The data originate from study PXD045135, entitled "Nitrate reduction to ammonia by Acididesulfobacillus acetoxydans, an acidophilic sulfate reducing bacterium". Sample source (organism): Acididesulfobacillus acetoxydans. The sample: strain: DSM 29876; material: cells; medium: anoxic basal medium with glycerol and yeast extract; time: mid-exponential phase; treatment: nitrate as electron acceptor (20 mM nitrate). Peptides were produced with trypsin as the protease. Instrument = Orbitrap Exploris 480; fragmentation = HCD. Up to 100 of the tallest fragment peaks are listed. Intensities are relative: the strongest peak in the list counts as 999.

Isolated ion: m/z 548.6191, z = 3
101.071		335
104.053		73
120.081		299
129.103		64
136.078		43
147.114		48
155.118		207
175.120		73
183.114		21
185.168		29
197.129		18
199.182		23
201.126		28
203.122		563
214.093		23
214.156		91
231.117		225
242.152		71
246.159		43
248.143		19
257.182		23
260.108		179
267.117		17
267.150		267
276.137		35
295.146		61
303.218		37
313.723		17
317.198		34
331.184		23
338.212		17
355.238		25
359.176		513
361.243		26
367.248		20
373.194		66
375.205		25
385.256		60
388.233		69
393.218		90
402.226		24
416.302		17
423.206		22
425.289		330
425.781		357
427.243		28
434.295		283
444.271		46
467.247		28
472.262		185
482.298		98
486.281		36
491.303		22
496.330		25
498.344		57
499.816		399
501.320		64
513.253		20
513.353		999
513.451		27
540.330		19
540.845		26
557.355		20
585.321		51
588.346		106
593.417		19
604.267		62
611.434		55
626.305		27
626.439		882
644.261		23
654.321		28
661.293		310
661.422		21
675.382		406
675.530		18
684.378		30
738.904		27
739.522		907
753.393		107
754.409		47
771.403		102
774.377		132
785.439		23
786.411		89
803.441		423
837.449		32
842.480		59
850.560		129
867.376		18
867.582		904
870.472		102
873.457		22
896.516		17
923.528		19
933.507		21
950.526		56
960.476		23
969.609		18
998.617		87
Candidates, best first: {"GREIEVSVLGNDEAR": 0.90}
Backbone bonds with an ion: 8 of 14 | Residues the ladder does not order: G1-V6, N11-D12
Matched peaks:
175.12	y1
246.16	y2
375.21	y3
604.27	y5
644.26	y6-17
661.29	y6
684.38	b6
753.39	b7-18
771.40	b7
774.38	y7
842.48	a8
870.47	b8
873.46	y8
960.48	y9
Probable second peptide in the scan: VMQILPIRK [z=2] - y1 147.11, b2 231.12, y2 303.22, b3 359.18, y3 416.30, b4 472.26, y4 513.35, y5 626.44, y6 739.52, y7 867.58, y8 998.62